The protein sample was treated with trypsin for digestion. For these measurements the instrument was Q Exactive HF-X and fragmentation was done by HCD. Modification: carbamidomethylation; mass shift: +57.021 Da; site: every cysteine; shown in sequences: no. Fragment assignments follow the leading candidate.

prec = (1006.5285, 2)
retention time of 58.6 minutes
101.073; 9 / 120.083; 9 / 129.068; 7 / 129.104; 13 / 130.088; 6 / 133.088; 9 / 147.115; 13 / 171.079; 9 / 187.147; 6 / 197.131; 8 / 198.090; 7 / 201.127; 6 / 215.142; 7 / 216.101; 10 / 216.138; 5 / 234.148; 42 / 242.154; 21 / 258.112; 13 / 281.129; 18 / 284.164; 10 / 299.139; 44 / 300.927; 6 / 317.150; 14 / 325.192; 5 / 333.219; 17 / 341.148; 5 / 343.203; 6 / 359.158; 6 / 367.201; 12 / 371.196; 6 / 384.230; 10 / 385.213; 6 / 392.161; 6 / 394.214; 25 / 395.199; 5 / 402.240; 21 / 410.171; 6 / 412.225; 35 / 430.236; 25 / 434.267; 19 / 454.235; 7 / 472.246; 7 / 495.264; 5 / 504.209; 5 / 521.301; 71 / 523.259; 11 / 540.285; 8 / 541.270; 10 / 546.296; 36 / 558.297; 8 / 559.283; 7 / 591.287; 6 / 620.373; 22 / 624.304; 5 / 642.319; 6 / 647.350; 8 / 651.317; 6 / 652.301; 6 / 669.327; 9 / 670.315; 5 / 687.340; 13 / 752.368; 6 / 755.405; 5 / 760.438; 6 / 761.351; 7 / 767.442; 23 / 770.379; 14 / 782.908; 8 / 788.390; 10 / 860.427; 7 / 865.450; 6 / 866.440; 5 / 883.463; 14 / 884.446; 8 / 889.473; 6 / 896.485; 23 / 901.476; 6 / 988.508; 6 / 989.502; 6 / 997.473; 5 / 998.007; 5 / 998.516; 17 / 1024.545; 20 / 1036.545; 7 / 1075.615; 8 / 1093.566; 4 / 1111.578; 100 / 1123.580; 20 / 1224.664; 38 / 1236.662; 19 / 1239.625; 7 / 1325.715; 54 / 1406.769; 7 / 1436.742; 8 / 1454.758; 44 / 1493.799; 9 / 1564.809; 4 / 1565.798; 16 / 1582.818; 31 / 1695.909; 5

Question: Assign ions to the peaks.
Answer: 147.115: y1 | 234.148: y2 | 333.219: y3 | 434.267: y4 | 521.301: y5 | 620.373: y6 | 767.442: y7 | 896.485: y8 | 1024.545: y9 | 1111.578: y10 | 1224.664: y11 | 1325.715: y12 | 1454.758: y13 | 1582.818: y14 | 1695.909: y15 | 129.068: b2 | 216.101: b3 | 317.150: b4 | 430.236: b5 | 558.297: b6 | 687.340: b7 | 788.390: b8 | 901.476: b9 | 988.508: b10 | 129.104: y1-H2O | 130.088: y1-NH3 | 216.138: y2-H2O | 1093.566: y10-H2O | 1436.742: y13-H2O | 1564.809: y14-H2O | 1565.798: y14-NH3 | 782.908: y14-H2O^2 | 198.090: b3-H2O | 299.139: b4-H2O | 412.225: b5-H2O | 540.285: b6-H2O | 541.270: b6-NH3 | 669.327: b7-H2O | 670.315: b7-NH3 | 770.379: b8-H2O | 883.463: b9-H2O | 884.446: b9-NH3 | 101.073: a2 | 402.240: a5 | 998.007: parent-NH3^2 | 187.147: internal TL-CO | 197.131: internal TL-H2O | 201.127: internal IS | 215.142: internal TL | 242.154: internal LQ | 258.112: internal QE | 325.192: internal TLQ-H2O | 343.203: internal TLQ | 371.196: internal LQE | 472.246: internal TLQE | 120.083: immonium F

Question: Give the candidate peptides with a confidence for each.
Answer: GASTLQETISQEFVSTVSK, confident
Apparently also in the isolation window: QSTGFSGIISFELTPGSSAK/2 at m/z 1007.53, with 546.296: y6 | 647.350: y7 | 889.473: y9 | 1036.545: y10 | 1123.580: y11 | 1236.662: y12 | 1406.769: y14 | 1493.799: y15